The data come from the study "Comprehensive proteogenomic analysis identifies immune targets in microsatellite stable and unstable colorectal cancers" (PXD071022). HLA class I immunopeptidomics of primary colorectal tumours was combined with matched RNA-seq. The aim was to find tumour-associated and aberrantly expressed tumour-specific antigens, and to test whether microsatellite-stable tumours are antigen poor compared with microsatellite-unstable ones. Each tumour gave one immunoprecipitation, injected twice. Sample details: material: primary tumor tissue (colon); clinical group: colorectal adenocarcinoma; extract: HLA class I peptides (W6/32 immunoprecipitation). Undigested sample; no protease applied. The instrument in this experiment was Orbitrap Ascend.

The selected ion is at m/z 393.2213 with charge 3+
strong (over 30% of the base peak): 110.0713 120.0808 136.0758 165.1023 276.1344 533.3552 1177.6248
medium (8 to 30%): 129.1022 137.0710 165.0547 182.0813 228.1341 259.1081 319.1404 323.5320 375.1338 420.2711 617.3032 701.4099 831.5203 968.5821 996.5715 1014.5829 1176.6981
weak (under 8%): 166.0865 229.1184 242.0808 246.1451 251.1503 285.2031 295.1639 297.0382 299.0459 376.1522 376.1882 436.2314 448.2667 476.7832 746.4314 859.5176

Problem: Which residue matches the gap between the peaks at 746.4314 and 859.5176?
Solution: The spacing of 113.0862 matches leucine or isoleucine (L/I), whose residue mass is 113.0841.

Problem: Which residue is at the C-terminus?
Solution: Tyrosine, symbol Y.

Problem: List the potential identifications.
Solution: RKYLGQLHY [secure]

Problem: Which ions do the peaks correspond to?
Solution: 182.0813 [y1], 319.1404 [y2], 617.3032 [y5], 285.2031 [b2], 448.2667 [b3], 746.4314 [b6], 859.5176 [b7], 996.5715 [b8], 420.2711 [a3], 831.5203 [a7], 968.5821 [a8], 436.2314 [internal GQLH], 110.0713 [imm H], 136.0758 [imm Y]